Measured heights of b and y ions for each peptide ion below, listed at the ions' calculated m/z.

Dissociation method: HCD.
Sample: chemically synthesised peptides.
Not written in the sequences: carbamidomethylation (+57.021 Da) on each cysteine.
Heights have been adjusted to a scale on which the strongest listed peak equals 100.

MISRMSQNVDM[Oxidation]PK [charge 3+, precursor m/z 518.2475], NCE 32
147.11 8 y(1)
244.17 38 y(2)
245.13 12 b(2)
391.20 13 y(3)
474.72 2 b(8)(2+)
488.26 3 b(4)
506.23 22 y(4)
605.30 11 y(5)
611.29 3 y(10)(2+)
619.31 2 b(5)
654.81 100 y(11)(2+)
706.34 7 b(6)
711.35 48 y(12)(2+)
719.34 12 y(6)
834.40 8 b(7)
948.44 9 b(8)

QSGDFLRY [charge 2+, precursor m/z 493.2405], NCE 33
182.08 56 y(1)
216.10 7 b(2)
299.67 8 y(4)(2+)
338.18 57 y(2)
402.70 60 b(7)(2+)
451.27 66 y(3)
598.33 100 y(4)
713.36 25 y(5)
770.38 78 y(6)
857.42 43 y(7)

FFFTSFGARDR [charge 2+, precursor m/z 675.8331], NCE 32
175.12 98 y(1)
290.15 11 y(2)
295.14 100 b(2)
361.19 6 y(6)(2+)
404.71 9 y(7)(2+)
442.21 17 b(3)
455.23 16 y(8)(2+)
528.76 62 y(9)(2+)
543.26 2 b(4)
574.31 11 y(5)
602.30 46 y(10)(2+)
630.29 5 b(5)
721.37 11 y(6)
808.41 15 y(7)
909.45 20 y(8)
1056.52 21 y(9)
1061.52 5 b(9)
1176.55 60 b(10)

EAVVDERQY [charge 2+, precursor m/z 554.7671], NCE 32
182.08 5 y(1)
201.09 41 b(2)
300.16 12 b(3)
310.14 2 y(2)
405.19 2 y(6)(2+)
466.24 11 y(3)
595.28 65 y(4)
710.31 100 y(5)
799.39 1 b(7)
809.38 76 y(6)
908.45 26 y(7)
979.48 3 y(8)

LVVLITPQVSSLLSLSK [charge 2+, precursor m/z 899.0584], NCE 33
147.11 4 y(1)
213.16 100 b(2)
234.14 7 y(2)
312.23 98 b(3)
347.23 3 y(3)
425.31 39 b(4)
434.26 12 y(4)
538.40 7 b(5)
547.34 10 y(5)
579.84 13 y(11)(2+)
630.36 4 y(12)(2+)
639.44 4 b(6)
660.43 5 y(6)
747.46 7 y(7)
834.49 16 y(8)
933.56 8 y(9)
1061.62 4 y(10)
1158.67 67 y(11)
1259.72 40 y(12)
1372.80 17 y(13)
1485.89 6 y(14)
1584.96 2 y(15)

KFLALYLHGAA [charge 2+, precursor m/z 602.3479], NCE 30
218.11 5 y(3)
276.17 33 b(2)
355.17 100 y(4)
389.25 26 b(3)
460.29 21 b(4)
468.26 30 y(5)
493.79 51 b(8)(2+)
522.31 75 b(9)(2+)
557.82 56 b(10)(2+)
573.38 21 b(5)
631.32 39 y(6)
736.44 19 b(6)
744.40 37 y(7)
815.44 60 y(8)
849.52 49 b(7)
928.53 81 y(9)
986.58 19 b(8)
1075.59 53 y(10)

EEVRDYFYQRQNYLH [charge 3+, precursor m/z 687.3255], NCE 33
156.08 100 y(1)
259.09 2 b(2)
269.16 9 y(2)
514.26 1 b(4)
546.27 1 y(4)
629.29 7 b(5)
693.83 4 b(10)(2+)
716.34 2 y(10)(2+)
757.85 3 b(11)(2+)
792.35 4 b(6)
814.88 28 b(12)(2+)
896.41 35 b(13)(2+)
952.95 36 b(14)(2+)
1102.48 2 b(8)
1121.55 1 y(8)

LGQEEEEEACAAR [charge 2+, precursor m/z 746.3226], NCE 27
171.11 7 b(2)
175.12 24 y(1)
246.16 10 y(2)
299.17 44 b(3)
317.19 17 y(3)
428.21 24 b(4)
477.22 37 y(4)
548.26 46 y(5)
557.26 12 b(5)
661.27 22 y(11)(2+)
677.30 49 y(6)
686.30 12 b(6)
689.78 12 y(12)(2+)
806.35 66 y(7)
815.34 10 b(7)
935.39 90 y(8)
944.38 10 b(8)
1064.43 100 y(9)
1175.45 22 b(10)
1193.47 95 y(10)
1378.55 17 y(12)

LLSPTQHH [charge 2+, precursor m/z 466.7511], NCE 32
156.08 46 y(1)
227.18 66 b(2)
261.62 6 y(4)(2+)
293.14 36 y(2)
310.15 74 y(5)(2+)
314.21 14 b(3)
353.67 33 y(6)(2+)
410.21 2 y(7)(2+)
421.19 13 y(3)
522.24 34 y(4)
619.29 67 y(5)
706.33 100 y(6)
819.41 11 y(7)

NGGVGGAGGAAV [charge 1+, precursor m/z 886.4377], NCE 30
172.07 30 b(2)
189.12 18 y(2)
229.09 92 b(3)
328.16 76 b(4)
385.18 56 b(5)
442.20 100 b(6)
445.24 25 y(6)
502.26 28 y(7)
513.24 63 b(7)
559.28 85 y(8)
627.28 30 b(9)
658.35 28 y(9)
698.32 62 b(10)
769.36 46 b(11)

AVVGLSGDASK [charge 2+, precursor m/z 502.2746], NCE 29
147.11 2 y(1)
171.11 65 b(2)
234.14 5 y(2)
270.18 12 b(3)
305.18 8 y(3)
327.20 7 b(4)
339.18 4 y(7)(2+)
417.22 15 y(9)(2+)
420.21 2 y(4)
440.29 2 b(5)
477.23 14 y(5)
564.26 45 y(6)
677.35 20 y(7)
734.37 100 y(8)
833.44 76 y(9)

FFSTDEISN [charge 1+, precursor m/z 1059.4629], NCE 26
220.09 23 y(2)
295.14 46 b(2)
382.18 22 b(3)
598.25 41 b(5)
727.29 100 b(6)
840.38 59 b(7)
927.41 15 b(8)

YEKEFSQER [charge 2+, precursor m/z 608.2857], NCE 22
175.12 6 y(1)
293.11 21 b(2)
304.16 2 y(2)
421.21 10 b(3)
432.22 3 y(3)
462.23 100 y(7)(2+)
519.25 14 y(4)
526.75 19 y(8)(2+)
550.25 18 b(4)
666.32 28 y(5)
697.32 7 b(5)
784.35 2 b(6)
795.36 40 y(6)
912.41 1 b(7)
923.46 22 y(7)
1041.45 4 b(8)
1052.50 2 y(8)